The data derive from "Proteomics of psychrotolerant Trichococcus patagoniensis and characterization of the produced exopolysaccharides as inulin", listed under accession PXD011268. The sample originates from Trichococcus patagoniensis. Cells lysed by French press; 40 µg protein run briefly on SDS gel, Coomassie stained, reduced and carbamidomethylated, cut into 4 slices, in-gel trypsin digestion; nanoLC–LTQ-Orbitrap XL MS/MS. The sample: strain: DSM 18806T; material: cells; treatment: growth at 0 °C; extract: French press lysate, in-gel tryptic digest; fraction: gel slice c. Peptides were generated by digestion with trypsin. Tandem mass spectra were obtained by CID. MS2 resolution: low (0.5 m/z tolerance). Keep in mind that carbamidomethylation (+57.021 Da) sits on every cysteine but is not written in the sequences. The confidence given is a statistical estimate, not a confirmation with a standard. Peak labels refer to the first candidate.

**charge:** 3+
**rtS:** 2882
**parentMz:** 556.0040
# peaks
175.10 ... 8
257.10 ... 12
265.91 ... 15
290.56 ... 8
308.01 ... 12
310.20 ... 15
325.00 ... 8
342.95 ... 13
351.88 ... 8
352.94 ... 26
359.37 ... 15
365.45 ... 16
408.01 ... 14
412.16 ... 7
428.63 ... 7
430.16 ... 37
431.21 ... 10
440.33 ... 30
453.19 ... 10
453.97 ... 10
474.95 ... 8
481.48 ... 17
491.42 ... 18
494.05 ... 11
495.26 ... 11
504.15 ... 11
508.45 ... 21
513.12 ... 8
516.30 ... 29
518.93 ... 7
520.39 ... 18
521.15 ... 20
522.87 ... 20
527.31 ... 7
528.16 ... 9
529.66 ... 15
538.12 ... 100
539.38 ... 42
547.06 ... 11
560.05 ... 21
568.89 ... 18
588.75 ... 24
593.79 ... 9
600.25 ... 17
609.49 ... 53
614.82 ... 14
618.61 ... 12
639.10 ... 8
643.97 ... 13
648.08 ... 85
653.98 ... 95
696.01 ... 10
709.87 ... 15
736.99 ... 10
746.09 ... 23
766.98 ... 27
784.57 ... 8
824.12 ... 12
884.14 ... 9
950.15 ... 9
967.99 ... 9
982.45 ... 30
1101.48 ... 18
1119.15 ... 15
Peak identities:
  175.10 y1
  359.37 y3
  412.16 y4-H2O
  430.16 y4
  431.21 y4 13C
  481.48 b10-H2O²⁺
  539.38 y11-H2O²⁺
  648.08 y13²⁺
  982.45 y10
Shortlist:
1. EAGITVIPVVASVALAR, fairly high, 90%
Modifications: none; Elemental formula: C75H132N20O22; Calculated monoisotopic mass: 1664.9825 Da; Mass error: +4.6 ppm; Protein: Probable nitronate monooxygenase (C8U37_10977, A0A2T5IKH5); Protein's organism: Trichococcus patagoniensis; Measured neutral mass: 1664.990 Da